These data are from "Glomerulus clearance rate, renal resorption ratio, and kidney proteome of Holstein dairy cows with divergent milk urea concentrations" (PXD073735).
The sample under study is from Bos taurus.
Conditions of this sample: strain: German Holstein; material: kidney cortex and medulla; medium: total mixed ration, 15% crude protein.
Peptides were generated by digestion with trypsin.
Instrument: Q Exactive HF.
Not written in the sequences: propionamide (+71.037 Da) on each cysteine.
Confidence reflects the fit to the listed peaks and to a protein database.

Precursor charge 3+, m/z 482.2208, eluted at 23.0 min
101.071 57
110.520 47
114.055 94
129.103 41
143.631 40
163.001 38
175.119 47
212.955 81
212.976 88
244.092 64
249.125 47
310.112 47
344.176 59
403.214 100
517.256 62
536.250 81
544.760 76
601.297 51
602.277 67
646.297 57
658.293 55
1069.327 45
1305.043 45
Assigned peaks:
  175.119 y1
  403.214 y3
  517.256 y4
  646.297 y5
  544.760 y9²⁺
  602.277 y10²⁺
  114.055 b1
  536.250 y9-NH3²⁺
  244.092 internal QD
  101.071 imm Q
Top candidate: [Acetyl]-AQDQGEKENPMR [high, 99%]
Mods: acetylation on the N-terminus | Calculated mass: 1443.6412 Da | Precursor error: -0.5 ppm | Intensity explained: 51% | Cleavages seen: 7 of 11 | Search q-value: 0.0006 | From protein: Large ribosomal subunit protein uL5 (RPL11, Q3T087) | Location: 2-13 | Observed mass: 1443.641 Da | Residues the ladder does not order: Q4-K7, P10-M11